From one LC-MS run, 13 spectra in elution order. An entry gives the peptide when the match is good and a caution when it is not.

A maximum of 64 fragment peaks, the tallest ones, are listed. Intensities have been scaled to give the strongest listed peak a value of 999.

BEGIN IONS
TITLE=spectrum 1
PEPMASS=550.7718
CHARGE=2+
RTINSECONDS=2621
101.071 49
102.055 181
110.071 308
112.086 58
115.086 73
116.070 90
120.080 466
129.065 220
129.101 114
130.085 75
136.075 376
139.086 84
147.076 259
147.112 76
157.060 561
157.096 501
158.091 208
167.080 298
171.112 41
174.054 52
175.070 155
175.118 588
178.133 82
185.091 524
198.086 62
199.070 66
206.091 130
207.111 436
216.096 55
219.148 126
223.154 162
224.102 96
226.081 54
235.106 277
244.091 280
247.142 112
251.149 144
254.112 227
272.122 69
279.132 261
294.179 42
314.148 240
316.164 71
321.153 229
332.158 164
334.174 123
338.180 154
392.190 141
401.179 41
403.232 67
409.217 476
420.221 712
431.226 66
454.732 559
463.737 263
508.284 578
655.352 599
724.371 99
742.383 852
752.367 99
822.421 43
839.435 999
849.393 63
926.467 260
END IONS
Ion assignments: 175.12 (y1 +R) | 338.18 (y2 +Y) | 409.22 (y3 +A) | 508.28 (y4 +V) | 655.35 (y5 +F) | 742.38 (y6 +S) | 839.44 (y7 +P) | 420.22 (y7^2) | 926.47 (y8 +S) | 463.74 (y8^2) | 175.07 (b2 +SS) | 158.09 (y1-NH3) | 321.15 (y2-NH3) | 392.19 (y3-NH3) | 724.37 (y6-H2O) | 454.73 (y8-H2O^2) | 157.06 (b2-H2O) | 244.09 (b3-H2O) | 147.08 (a2) | 157.10 (SP-CO internal) | 167.08 (SP-H2O internal) | 171.11 (VA internal) | 185.09 (SP internal) | 207.11 (SF-CO internal) | 219.15 (FV-CO internal) | 235.11 (SF internal) | 247.14 (FV internal) | 254.11 (SSP-H2O internal) | 272.12 (SSP internal) | 314.15 (PSF-H2O internal) | 316.16 (SFV-H2O internal) | 332.16 (PSF internal) | 334.17 (SFV internal) | 431.23 (PSFV internal) | 112.09 (imm. R-NH3) | 120.08 (imm. F) | 136.08 (imm. Y)
Best match: SSSPSFVAYR, probability 99%
Modified residues: none
Theoretical neutral mass: 1099.5298 Da
Precursor error: -0.7 ppm
Order not fixed by the main ion series: none

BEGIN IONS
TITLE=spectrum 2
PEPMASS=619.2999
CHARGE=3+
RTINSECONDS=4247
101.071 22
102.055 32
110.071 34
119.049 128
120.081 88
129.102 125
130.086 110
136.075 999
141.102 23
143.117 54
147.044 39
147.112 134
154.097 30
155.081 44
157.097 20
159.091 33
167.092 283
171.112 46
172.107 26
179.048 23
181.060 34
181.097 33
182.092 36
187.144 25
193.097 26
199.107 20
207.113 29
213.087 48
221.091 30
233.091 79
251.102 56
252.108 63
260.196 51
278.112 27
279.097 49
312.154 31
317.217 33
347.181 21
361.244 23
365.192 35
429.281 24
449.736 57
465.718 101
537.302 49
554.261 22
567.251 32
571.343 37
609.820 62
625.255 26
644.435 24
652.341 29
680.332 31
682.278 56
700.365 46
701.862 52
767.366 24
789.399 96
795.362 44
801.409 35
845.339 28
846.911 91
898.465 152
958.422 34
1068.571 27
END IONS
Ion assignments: 147.11 (y1 +K) | 260.20 (y2 +I) | 317.22 (y3 +G) | 537.30 (y5 +GY) | 700.37 (y6 +Y) | 801.41 (y7 +T) | 898.47 (y8 +P) | 449.74 (y8^2) | 1068.57 (y10 +GI) | 789.40 (y14^2) | 846.91 (y15^2 +D) | 279.10 (b2 +YD) | 845.34 (b7) | 958.42 (b8 +I) | 129.10 (y1-H2O) | 130.09 (y1-NH3) | 251.10 (a2) | 143.12 (GI-CO internal) | 171.11 (GI internal) | 181.10 (PT-H2O internal) | 193.10 (YG-CO internal) | 199.11 (PT internal) | 221.09 (YG internal) | 252.11 (H[Carbamidomethyl]G internal) | 278.11 (GYG internal) | 365.19 (IH[Carbamidomethyl]G internal) | 110.07 (imm. H) | 136.08 (imm. Y)
Best match: YDDSIH[Carbamidomethyl]GIPTYGYGIK, probability 70%

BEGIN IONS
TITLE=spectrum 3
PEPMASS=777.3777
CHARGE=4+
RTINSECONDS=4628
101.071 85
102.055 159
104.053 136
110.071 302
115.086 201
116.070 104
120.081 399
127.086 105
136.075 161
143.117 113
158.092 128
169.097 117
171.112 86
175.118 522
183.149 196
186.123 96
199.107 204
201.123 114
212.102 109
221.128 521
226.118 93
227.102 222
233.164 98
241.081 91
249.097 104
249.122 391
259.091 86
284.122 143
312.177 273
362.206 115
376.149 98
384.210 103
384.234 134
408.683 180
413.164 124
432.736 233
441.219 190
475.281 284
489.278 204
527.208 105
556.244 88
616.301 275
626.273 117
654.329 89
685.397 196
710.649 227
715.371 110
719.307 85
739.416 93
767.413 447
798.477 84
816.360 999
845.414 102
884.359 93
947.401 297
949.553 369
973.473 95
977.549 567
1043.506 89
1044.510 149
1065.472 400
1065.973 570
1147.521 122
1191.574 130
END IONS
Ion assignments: 175.12 (y1 +R) | 312.18 (y2 +H) | 441.22 (y3 +E) | 556.24 (y4 +D) | 719.31 (y5 +Y) | 816.36 (y6 +P) | 408.68 (y6^2) | 947.40 (y7 +M) | 1147.52 (y9 +SL) | 1065.47 (y18^2) | 710.65 (y18^3) | 171.11 (b2 +LG) | 384.23 (b4 +GR) | 767.41 (b8) | 384.21 (b8^2) | 432.74 (b9^2 +P) | 977.55 (b10 +L) | 489.28 (b10^2) | 158.09 (y1-NH3) | 143.12 (a2) | 739.42 (a8) | 949.55 (a10) | 199.11 (PE-CO internal) | 201.12 (SL internal) | 226.12 (PQ internal) | 227.10 (PE internal) | 241.08 (EE-H2O internal) | 259.09 (EE internal) | 284.12 (PEG internal) | 376.15 (PYD internal) | 413.16 (PEGE internal) | 527.21 (PEGEN internal) | 626.27 (PEGENV internal) | 101.07 (imm. Q) | 102.06 (imm. E) | 104.05 (imm. M) | 110.07 (imm. H) | 136.08 (imm. Y) | 1065.97 (y18^2 isotope)
Best match: LGGRPQTGPLPEGENVEEVSLMPYDEHR, probability 90%
Modified residues: none
Theoretical neutral mass: 3105.4826 Da
Precursor error: -0.3 ppm
Order not fixed by the main ion series: L1-G2, G3-R4, P5-G8, P11-V19, S20-L21

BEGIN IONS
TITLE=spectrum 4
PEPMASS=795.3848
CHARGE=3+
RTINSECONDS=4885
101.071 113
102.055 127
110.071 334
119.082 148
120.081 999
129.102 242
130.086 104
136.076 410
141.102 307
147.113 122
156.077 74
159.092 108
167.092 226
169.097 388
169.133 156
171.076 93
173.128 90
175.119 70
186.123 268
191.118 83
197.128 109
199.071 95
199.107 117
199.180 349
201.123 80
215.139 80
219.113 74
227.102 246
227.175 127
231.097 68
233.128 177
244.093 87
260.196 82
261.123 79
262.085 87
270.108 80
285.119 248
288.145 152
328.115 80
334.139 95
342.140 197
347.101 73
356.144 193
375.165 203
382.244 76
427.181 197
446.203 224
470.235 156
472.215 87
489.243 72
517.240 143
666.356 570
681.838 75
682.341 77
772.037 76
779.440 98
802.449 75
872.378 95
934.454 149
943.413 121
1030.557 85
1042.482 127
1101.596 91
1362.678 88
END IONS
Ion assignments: 342.14 (y2 +H[Carbamidomethyl]E) | 470.24 (y3 +K) | 666.36 (y5 +PV) | 779.44 (y6 +I) | 934.45 (y16^2) | 169.10 (b2 +AP) | 446.20 (b4 +YN) | 517.24 (b5 +A) | 872.38 (b8 +PEE) | 943.41 (b9 +A) | 1042.48 (b10 +V) | 141.10 (a2) | 489.24 (a5) | 169.13 (PV-CO internal) | 191.12 (FA-CO internal) | 197.13 (PV internal) | 199.11 (PE-CO internal) | 219.11 (FA internal) | 227.10 (PE internal) | 231.10 (TE internal) | 233.13 (PY-CO internal) | 261.12 (PY internal) | 334.14 (FAD internal) | 356.14 (PEE internal) | 375.17 (PYN internal) | 427.18 (APEE internal) | 102.06 (imm. E) | 110.07 (imm. H) | 120.08 (imm. F) | 136.08 (imm. Y)
Best match: APYNAPEEAVFADTEIPVKH[Carbamidomethyl]E, probability 50%; or APYNAPEEAVFADTEIPVK[Carbamidomethyl]HE, probability 20%
These differ only in where the modification sits.

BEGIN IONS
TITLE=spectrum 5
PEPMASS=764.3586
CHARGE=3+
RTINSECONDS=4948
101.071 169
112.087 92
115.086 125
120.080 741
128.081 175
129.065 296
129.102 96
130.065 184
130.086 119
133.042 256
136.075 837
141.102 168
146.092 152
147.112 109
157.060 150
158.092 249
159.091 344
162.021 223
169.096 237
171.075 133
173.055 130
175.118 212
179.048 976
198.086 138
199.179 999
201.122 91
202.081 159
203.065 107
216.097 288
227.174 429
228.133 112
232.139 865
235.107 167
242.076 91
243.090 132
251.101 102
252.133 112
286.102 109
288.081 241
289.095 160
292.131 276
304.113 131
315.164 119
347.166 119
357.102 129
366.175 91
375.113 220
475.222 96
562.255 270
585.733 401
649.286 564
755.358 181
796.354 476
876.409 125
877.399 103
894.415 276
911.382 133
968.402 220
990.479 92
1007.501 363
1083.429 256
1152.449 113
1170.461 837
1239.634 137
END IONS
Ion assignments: 175.12 (y1 +R) | 232.14 (y2 +G) | 347.17 (y3 +D) | 475.22 (y4 +Q) | 562.26 (y5 +S) | 649.29 (y6 +S) | 796.35 (y7 +F) | 911.38 (y8 +D) | 968.40 (y9 +G) | 1083.43 (y10 +N[Deamidated]) | 1170.46 (y11 +S) | 585.73 (y11^2) | 227.17 (b2 +LI) | 894.42 (b8) | 1007.50 (b9 +L) | 158.09 (y1-NH3) | 1152.45 (y11-H2O) | 876.41 (b8-H2O) | 990.48 (b9-NH3) | 199.18 (a2) | 173.06 (N[Deamidated]G internal) | 198.09 (SQ-H2O internal) | 201.12 (IS internal) | 202.08 (SN internal) | 203.07 (SD internal) | 216.10 (SQ internal) | 228.13 (NL internal) | 235.11 (FS internal) | 251.10 (YS internal) | 286.10 (SDT-H2O internal) | 288.08 (N[Deamidated]GD internal) | 304.11 (SDT internal) | 315.16 (SNL internal) | 375.11 (SN[Deamidated]GD internal) | 101.07 (imm. Q) | 112.09 (imm. R-NH3) | 120.08 (imm. F) | 136.08 (imm. Y)
Best match: LIYSDTSNLISN[Deamidated]GDFSSQDGR picked at isotope +1, probability 90%
Modified residues: deamidation on N12
Theoretical neutral mass: 2289.0397 Da
Order not fixed by the main ion series: Y3-N8

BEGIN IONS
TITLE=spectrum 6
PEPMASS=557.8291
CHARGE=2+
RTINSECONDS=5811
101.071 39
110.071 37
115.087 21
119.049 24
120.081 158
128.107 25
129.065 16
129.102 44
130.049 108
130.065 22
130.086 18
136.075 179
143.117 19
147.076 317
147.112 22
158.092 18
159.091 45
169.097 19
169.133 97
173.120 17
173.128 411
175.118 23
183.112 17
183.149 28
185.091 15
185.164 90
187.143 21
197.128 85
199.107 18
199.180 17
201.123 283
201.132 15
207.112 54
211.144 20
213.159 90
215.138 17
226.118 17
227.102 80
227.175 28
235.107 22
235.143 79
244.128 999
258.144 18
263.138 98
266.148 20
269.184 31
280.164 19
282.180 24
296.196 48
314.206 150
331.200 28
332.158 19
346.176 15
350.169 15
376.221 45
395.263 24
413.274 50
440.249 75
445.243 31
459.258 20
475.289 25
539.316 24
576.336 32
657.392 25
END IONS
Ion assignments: 147.08 (y1 +Q) | 244.13 (y2 +P) | 440.25 (y4 +PV) | 539.32 (y5 +V) | 201.12 (b2 +SI) | 314.21 (b3 +I) | 413.27 (b4 +V) | 576.34 (b5 +Y) | 129.07 (y1-H2O) | 130.05 (y1-NH3) | 226.12 (y2-H2O) | 227.10 (y2-NH3) | 183.11 (b2-H2O) | 296.20 (b3-H2O) | 395.26 (b4-H2O) | 657.39 (b6-H2O) | 173.13 (a2) | 169.13 (VP-CO internal) | 185.16 (IV-CO internal) | 197.13 (VP internal) | 199.18 (II-CO internal) | 213.16 (IV internal) | 227.18 (II internal) | 235.14 (VY-CO internal) | 263.14 (VY internal) | 376.22 (IVY internal) | 459.26 (VYVP internal) | 475.29 (IVYV internal) | 101.07 (imm. Q) | 136.08 (imm. Y)
Best match: SIIVYVPVPQ, probability 99%
Modified residues: none
Theoretical neutral mass: 1113.6434 Da
Precursor error: +0.2 ppm
Order not fixed by the main ion series: S1-I2, P7-V8

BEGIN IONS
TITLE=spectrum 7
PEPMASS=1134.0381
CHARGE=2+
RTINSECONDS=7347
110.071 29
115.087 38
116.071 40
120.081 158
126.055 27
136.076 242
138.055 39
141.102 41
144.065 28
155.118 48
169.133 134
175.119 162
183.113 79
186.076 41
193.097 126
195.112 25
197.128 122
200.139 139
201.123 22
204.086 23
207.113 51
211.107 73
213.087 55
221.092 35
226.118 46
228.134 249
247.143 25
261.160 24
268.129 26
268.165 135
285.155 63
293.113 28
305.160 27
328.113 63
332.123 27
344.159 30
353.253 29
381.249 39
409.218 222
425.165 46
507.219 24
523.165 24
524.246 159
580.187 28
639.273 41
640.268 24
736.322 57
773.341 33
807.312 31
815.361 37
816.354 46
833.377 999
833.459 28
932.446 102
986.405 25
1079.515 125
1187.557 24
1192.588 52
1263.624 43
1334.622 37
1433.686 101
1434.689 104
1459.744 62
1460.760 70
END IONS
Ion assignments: 175.12 (y1 +R) | 409.22 (y3 +SF) | 524.25 (y4 +D) | 639.27 (y5 +D) | 736.32 (y6 +P) | 833.38 (y7 +P) | 932.45 (y8 +V) | 1079.52 (y9 +F) | 1192.59 (y10 +I) | 1263.62 (y11 +A) | 1459.74 (y13 +PV) | 228.13 (b2 +NI) | 285.16 (b3 +G) | 807.31 (b7) | 1187.56 (b11) | 1334.62 (b12 +F) | 1433.69 (b13 +V) | 305.16 (y2-NH3) | 507.22 (y4-NH3) | 815.36 (y7-H2O) | 816.35 (y7-NH3) | 211.11 (b2-NH3) | 268.13 (b3-NH3) | 986.41 (b9-NH3) | 200.14 (a2) | 169.13 (PV-CO internal) | 193.10 (GY-CO internal) | 195.11 (PP internal) | 197.13 (PV internal) | 213.09 (DP internal) | 221.09 (GY internal) | 247.14 (FV internal) | 261.16 (IF internal) | 268.17 (PVA internal) | 293.11 (YE internal) | 328.11 (DDP internal) | 381.25 (PVAI internal) | 425.17 (PPDD internal) | 523.17 (YEDD internal) | 120.08 (imm. F) | 136.08 (imm. Y) | 1434.69 (b13 isotope)
Best match: NIGYEDDPVAIFVPPDDSFR picked at isotope +1, probability 99%
Modified residues: none
Theoretical neutral mass: 2265.0590 Da
Order not fixed by the main ion series: N1-I2, Y4-D7, P8-V9, S18-F19

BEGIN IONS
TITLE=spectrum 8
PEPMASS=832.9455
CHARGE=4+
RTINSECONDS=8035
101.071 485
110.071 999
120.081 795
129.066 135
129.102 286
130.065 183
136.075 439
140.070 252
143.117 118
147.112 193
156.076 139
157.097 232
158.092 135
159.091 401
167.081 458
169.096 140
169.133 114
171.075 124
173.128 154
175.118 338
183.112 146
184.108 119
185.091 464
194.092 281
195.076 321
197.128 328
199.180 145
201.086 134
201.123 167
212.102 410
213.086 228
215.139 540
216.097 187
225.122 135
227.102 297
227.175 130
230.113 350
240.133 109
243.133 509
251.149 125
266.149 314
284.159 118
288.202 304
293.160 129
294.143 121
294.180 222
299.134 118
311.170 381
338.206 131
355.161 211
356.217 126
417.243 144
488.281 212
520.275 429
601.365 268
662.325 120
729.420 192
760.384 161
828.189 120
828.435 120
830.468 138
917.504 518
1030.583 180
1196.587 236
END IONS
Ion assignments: 175.12 (y1 +R) | 288.20 (y2 +L) | 417.24 (y3 +E) | 488.28 (y4 +A) | 601.37 (y5 +L) | 729.42 (y6 +Q) | 830.47 (y7 +T) | 917.50 (y8 +S) | 1030.58 (y9 +L) | 230.11 (b2 +QT) | 158.09 (y1-NH3) | 212.10 (b2-H2O) | 213.09 (b2-NH3) | 311.17 (b3-H2O) | 101.07 (a1) | 266.15 (VPS-H2O internal) | 284.16 (VPS internal) | 355.16 (PEQ internal) | 662.33 (PEQHVA internal) | 110.07 (imm. H)
Best match: QTVPSVPEQHVAIHLQSTSQQLSTQLAELR picked at isotope +3, probability 90%
Modified residues: none
Theoretical neutral mass: 3324.7426 Da
Order not fixed by the main ion series: Q1-T2, V3-Q21

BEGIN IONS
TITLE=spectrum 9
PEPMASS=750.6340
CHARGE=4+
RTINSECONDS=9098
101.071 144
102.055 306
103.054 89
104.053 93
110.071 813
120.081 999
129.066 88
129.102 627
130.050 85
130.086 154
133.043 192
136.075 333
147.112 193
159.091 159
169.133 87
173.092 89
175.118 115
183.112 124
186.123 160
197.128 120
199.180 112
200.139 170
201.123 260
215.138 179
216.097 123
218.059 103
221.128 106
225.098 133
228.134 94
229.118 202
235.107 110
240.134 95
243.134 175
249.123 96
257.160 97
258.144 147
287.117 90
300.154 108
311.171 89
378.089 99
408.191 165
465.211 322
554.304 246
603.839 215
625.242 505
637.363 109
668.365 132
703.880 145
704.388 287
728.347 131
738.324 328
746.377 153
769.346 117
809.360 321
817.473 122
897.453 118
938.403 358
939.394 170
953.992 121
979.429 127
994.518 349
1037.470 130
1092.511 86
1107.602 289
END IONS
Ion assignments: 147.11 (y1 +K) | 704.39 (y6) | 817.47 (y7 +L) | 897.45 (y16^2) | 953.99 (y17^2 +L) | 186.12 (b2 +GK) | 979.43 (b9) | 1092.51 (b10 +I) | 129.10 (y1-H2O) | 130.09 (y1-NH3) | 257.16 (y2-H2O) | 258.14 (y2-NH3) | 668.37 (y12-H2O^2) | 216.10 (b4-NH3^2) | 101.07 (imm. Q) | 102.06 (imm. E) | 110.07 (imm. H) | 120.08 (imm. F)
Best match: GKFDDVTSEILDSTHHATNILTNTLQK picked at isotope +1, probability 90%
Modified residues: none
Theoretical neutral mass: 2997.5043 Da
Order not fixed by the main ion series: G1-K2, F3-E9, D12-I20, T22-Q26

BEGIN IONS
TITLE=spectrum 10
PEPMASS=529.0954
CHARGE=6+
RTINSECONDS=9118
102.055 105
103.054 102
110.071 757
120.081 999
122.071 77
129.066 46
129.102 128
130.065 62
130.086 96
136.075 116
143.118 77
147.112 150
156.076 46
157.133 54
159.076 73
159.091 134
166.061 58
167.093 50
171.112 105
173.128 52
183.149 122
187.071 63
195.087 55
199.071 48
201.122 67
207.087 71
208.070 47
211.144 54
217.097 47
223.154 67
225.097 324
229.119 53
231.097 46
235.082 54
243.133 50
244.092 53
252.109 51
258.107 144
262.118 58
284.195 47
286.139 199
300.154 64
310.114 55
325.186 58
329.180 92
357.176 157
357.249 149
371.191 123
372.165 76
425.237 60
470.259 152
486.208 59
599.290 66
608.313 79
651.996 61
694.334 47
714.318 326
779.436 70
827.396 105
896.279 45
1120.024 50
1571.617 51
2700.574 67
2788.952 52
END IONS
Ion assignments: 147.11 (y1 +K) | 357.25 (y3 +PL) | 779.44 (y7) | 608.31 (y16^3) | 225.10 (b2 +SH) | 372.17 (b3 +F) | 486.21 (b5 +GG) | 599.29 (b6 +L) | 714.32 (b7 +D) | 827.40 (b8 +I) | 129.10 (y1-H2O) | 130.09 (y1-NH3) | 207.09 (b2-H2O) | 143.12 (GL-CO internal) | 159.08 (EG-CO internal) | 167.09 (GH-CO internal) | 171.11 (GL internal) | 183.15 (LP-CO internal) | 187.07 (EG internal) | 195.09 (GH internal) | 201.12 (LD-CO internal) | 211.14 (LP internal) | 229.12 (LD internal) | 244.09 (NE internal) | 252.11 (NH internal) | 262.12 (FN internal) | 286.14 (GLD internal) | 300.15 (AEV internal) | 310.11 (HN[Deamidated]G internal) | 102.06 (imm. E) | 110.07 (imm. H) | 120.08 (imm. F) | 159.09 (imm. W)
Best match: SHFGGLDIFNEEGWNHIAEVHN[Deamidated]GHLPLK picked at isotope +1, probability 85%
Modified residues: deamidation on N22
Theoretical neutral mass: 3167.5213 Da
Order not fixed by the main ion series: S1-H2, F9-E12, G13-H21, N22-L25, P26-L27

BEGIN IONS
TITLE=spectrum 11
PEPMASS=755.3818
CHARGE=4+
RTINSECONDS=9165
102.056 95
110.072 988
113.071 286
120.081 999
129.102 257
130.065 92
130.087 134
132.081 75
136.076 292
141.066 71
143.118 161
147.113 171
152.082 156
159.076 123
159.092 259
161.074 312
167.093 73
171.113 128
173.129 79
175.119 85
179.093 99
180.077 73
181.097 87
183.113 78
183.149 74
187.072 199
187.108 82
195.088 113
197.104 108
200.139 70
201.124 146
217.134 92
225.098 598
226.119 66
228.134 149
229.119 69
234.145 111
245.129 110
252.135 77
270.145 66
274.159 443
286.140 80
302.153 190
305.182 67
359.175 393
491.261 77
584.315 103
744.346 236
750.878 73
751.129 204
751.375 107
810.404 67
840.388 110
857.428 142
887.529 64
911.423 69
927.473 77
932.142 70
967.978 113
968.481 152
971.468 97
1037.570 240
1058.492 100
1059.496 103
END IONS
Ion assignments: 147.11 (y1 +K) | 584.32 (y6) | 744.35 (y7 +C[Carbamidomethyl]) | 857.43 (y8 +L) | 971.47 (y9 +N) | 225.10 (b2 +HS) | 491.26 (b9^2) | 129.10 (y1-H2O) | 130.09 (y1-NH3) | 197.10 (a2) | 252.14 (PTA-H2O internal) | 270.15 (PTA internal) | 286.14 (SPT internal) | 110.07 (imm. H) | 120.08 (imm. F)
Best match: HSPTAVQFLIDHGVN[Deamidated]LSDINLC[Carbamidomethyl]GGHSVK picked at isotope +2, probability 70%; or HSPTAVQFLIDHGVNLSDINLC[Carbamidomethyl]GGHSVK picked at isotope +3, probability 10%; or HSPTAVQFLIDHGVNLSDIN[Deamidated]LC[Carbamidomethyl]GGHSVK picked at isotope +2, probability 5%
Either deamidation, or the instrument picked a heavier isotope.

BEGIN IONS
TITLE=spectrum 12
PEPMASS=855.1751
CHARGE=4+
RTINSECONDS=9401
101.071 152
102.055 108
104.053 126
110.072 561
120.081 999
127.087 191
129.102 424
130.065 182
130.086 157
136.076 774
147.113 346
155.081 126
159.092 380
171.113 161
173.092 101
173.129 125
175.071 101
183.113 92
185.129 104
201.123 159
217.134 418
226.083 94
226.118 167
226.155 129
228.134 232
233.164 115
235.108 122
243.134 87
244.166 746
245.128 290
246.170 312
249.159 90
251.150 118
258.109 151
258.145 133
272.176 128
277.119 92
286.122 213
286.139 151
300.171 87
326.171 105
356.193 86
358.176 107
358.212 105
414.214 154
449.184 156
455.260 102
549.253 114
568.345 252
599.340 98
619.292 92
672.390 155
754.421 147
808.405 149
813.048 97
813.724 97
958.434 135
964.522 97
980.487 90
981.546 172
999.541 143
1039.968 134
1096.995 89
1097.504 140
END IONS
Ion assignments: 147.11 (y1 +K) | 244.17 (y2 +P) | 672.39 (y6) | 958.43 (y17^2) | 1039.97 (y18^2 +Y) | 171.11 (b2 +LG) | 568.35 (b6) | 754.42 (b7 +W) | 981.55 (b9 +LN) | 129.10 (y1-H2O) | 130.09 (y1-NH3) | 226.16 (y2-H2O) | 964.52 (b9-NH3) | 173.13 (TV-CO internal) | 183.11 (TV-H2O internal) | 201.12 (TV internal) | 217.13 (PF-CO internal) | 228.13 (VQ internal) | 245.13 (PF internal) | 251.15 (HL internal) | 272.18 (WL-CO internal) | 286.14 (DAV internal) | 300.17 (WL internal) | 356.19 (GVQA internal) | 358.21 (PFL internal) | 414.21 (WLN internal) | 101.07 (imm. Q) | 110.07 (imm. H) | 120.08 (imm. F) | 136.08 (imm. Y) | 159.09 (imm. W)
Best match: LGVQAVWLNPFLYSDDFNDAVQDHLTVDPK picked at isotope +1, probability 90%
Modified residues: none
Theoretical neutral mass: 3415.6725 Da
Order not fixed by the main ion series: L1-G2, V3-V6, L8-N9, P10-L12, S14-H24, L25-D28

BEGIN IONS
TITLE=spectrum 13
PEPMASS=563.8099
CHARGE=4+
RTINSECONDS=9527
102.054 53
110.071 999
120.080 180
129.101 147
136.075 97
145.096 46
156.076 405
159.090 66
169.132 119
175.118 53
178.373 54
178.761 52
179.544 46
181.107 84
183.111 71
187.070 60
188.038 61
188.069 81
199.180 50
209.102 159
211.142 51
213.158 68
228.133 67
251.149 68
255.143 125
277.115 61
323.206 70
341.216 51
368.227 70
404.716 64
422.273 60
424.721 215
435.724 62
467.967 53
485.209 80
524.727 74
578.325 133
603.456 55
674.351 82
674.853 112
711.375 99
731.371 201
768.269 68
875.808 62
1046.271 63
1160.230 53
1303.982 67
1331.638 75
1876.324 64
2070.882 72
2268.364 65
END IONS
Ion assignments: 156.08 (y1 +H) | 255.14 (y2 +V) | 368.23 (y3 +L) | 209.10 (b2 +HA) | 485.21 (b4 +FE) | 711.38 (b6 +II) | 424.72 (b7^2 +H) | 674.35 (b12^2) | 731.37 (b13^2 +N) | 578.33 (y5-NH3) | 181.11 (a2) | 187.07 (GE internal) | 213.16 (VL internal) | 228.13 (VQ internal) | 251.15 (IH internal) | 277.12 (FE internal) | 341.22 (QVL internal) | 102.05 (imm. E) | 110.07 (imm. H) | 120.08 (imm. F) | 674.85 (b12^2 isotope)
Best match: HAFEIIHLLSGENPVQVLVH, probability 90%
Modified residues: none
Theoretical neutral mass: 2251.2113 Da
Precursor error: -0.4 ppm
Order not fixed by the main ion series: H1-A2, F3-E4, L8-E12, P14-V17

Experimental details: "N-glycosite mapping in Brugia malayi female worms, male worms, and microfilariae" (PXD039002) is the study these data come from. The sample was sourced from Brugia malayi. Experimental condition: material: microfilariae; time: microfilariae; treatment: PNGase F deglycosylation in 18O water; extract: total tryptic peptides (no enrichment). Enzyme used for proteolysis: trypsin. Data were collected with HCD fragmentation on Q Exactive.